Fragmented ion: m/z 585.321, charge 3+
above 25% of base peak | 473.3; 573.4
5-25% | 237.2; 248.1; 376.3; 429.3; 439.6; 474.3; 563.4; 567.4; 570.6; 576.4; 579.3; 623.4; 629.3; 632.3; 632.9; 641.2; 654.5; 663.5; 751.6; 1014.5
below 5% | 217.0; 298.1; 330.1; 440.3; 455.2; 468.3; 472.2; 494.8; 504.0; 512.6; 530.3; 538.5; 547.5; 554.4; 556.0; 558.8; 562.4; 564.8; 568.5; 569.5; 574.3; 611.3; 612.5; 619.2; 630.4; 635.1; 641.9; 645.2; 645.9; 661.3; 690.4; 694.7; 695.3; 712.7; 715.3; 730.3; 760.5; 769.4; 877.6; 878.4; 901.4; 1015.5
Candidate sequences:
#1 SELVTVTESFSTPK(tmt)	99%
PTMs: a TMT 6/10/11-plex tag on K14
Chemical formula: C75[13C]4H129N16[15N]O27
Calculated mass: 1752.9348 Da
Intensity explained: 31%
Bonds covered: 9 of 13
Species: Homo sapiens
Measured neutral mass: 1752.941 Da
Order taken from the database: S1-E2, E8-F10, S11-T12
Annotated peaks: 376.3 -> y1, 473.3 -> y2, 661.3 -> y4, 563.4 -> y8++, 663.5 -> y10++, 769.4 -> y12++, 217.0 -> b2, 330.1 -> b3, 429.3 -> b4, 530.3 -> b5, 629.3 -> b6, 730.3 -> b7, 641.2 -> b12++, 632.3 -> b12-H2O++, 474.3 -> y2 isotope, 630.4 -> b6 isotope

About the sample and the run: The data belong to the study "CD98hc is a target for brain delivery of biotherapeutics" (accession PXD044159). Sample species: Homo sapiens. Cleaved with trypsin. For these measurements the instrument was Orbitrap Fusion and fragmentation was done by CID. Fragment tolerance: 0.5 m/z.